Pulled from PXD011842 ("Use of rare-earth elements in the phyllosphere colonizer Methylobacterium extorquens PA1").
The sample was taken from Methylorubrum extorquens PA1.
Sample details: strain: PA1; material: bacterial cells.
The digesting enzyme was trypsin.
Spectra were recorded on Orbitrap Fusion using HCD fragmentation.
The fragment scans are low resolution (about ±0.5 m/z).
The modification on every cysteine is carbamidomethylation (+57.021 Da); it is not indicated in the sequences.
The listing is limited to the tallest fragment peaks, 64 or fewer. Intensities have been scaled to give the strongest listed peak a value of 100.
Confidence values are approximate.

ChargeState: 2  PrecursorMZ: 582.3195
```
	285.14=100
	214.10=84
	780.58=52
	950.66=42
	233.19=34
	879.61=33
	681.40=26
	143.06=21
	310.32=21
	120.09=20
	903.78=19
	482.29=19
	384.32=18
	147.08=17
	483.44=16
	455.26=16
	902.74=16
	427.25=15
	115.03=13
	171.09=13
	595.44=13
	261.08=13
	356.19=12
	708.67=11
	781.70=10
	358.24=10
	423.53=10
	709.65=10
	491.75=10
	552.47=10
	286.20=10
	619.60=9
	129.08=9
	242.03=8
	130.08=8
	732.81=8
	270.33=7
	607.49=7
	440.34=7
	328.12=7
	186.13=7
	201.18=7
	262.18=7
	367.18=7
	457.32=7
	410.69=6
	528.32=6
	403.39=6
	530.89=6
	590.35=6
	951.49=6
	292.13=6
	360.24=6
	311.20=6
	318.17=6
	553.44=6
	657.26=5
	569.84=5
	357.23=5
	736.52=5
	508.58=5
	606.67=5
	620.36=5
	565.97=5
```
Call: [Carbamyl]-AVAVVEELYK - 0.85
PTMs: carbamylation on the N-terminus
Formula: C53H86N12O17
Calculated mass: 1162.6234 Da
Error: +0.9 ppm
Cleavages seen: 9 of 9
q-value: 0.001
Protein: Methenyltetrahydromethanopterin cyclohydrolase (mch, A0A1P8QVI0)
Protein positions: 123-132
Measured neutral mass: 1162.624 Da
Residues whose order the peaks leave open: none
Peak labels:
  115.03 b1
  129.08 y1-H2O
  147.08 y1
  186.13 a2
  214.10 b2
  285.14 b3
  310.32 y2
  356.19 a4
  384.32 b4
  423.53 y3
  440.34 y7^2+
  552.47 y4
  681.40 y5
  780.58 y6
  781.70 y6 isotope
  879.61 y7
  950.66 y8
  951.49 y8 isotope